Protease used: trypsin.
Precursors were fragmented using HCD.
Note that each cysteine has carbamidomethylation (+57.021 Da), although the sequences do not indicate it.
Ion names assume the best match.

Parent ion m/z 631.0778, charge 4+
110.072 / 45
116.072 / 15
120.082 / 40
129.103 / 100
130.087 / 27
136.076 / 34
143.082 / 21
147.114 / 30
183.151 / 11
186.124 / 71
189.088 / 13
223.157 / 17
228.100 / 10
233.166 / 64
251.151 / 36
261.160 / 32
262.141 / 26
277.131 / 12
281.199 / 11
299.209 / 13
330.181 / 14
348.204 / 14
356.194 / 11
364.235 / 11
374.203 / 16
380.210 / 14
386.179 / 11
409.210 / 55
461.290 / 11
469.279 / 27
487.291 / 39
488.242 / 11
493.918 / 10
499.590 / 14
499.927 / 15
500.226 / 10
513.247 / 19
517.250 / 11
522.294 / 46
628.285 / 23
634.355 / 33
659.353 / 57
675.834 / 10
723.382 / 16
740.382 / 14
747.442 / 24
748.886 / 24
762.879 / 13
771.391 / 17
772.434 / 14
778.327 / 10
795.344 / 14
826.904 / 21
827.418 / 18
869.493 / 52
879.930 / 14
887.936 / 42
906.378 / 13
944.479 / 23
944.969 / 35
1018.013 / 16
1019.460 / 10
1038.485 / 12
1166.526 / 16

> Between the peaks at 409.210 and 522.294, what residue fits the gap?
Difference 113.084, in line with leucine or isoleucine (L/I) (residue mass 113.084).

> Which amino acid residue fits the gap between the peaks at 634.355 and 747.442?
The observed gap, 113.087, agrees with the residue mass of leucine or isoleucine (L/I), 113.084.

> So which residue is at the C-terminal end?
K (lysine).

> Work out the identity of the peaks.
m/z 147.114: y1 +K
m/z 262.141: y2 +D
m/z 409.210: y3 +F
m/z 522.294: y4 +I
m/z 659.353: y5 +H
m/z 330.181: y5 2+
m/z 772.434: y6 +L
m/z 869.493: y7 +P
m/z 748.886: y13 2+
m/z 499.590: y13 3+
m/z 887.936: y15 2+ +YD
m/z 944.479: y16 2+ +I
m/z 1018.013: y17 2+ +F
m/z 189.088: b2 +ST
m/z 374.203: b4 +GK
m/z 487.291: b5 +I
m/z 634.355: b6 +F
m/z 747.442: b7 +I
m/z 762.879: b14 2+
m/z 826.904: b15 2+ +Q
m/z 129.103: y1-H2O
m/z 130.087: y1-NH3
m/z 740.382: y13-NH3 2+
m/z 228.100: b3-H2O
m/z 356.194: b4-H2O
m/z 469.279: b5-H2O
m/z 186.124: int GK
m/z 223.157: int LH-CO
m/z 233.166: int IF-CO
m/z 251.151: int LH
m/z 261.160: int IF
m/z 299.209: int GKI
m/z 348.204: int PLH
m/z 364.235: int LHI
m/z 386.179: int DGRG
m/z 461.290: int PLHI
m/z 513.247: int HIFD
m/z 723.382: int PLHIFD
m/z 110.072: immonium H
m/z 120.082: immonium F
m/z 136.076: immonium Y
m/z 499.927: y13 3+ 13C

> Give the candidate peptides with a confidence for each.
STGKIFIYDGRGDNQPLHIFDK
Probability correct: 99%

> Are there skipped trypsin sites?
The number of missed sites is 2: after K4 and R11.

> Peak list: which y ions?
y1, y2, y3, y4, y5, y6, y7, y13, y15, y16 and y17.

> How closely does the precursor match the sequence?
Theoretical m/z = 631.0763, thus error = +2.4 ppm.

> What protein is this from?
Peptidylprolyl isomerase domain and WD repeat-containing protein 1 (PPWD1, Q96BP3), residues 199 to 220.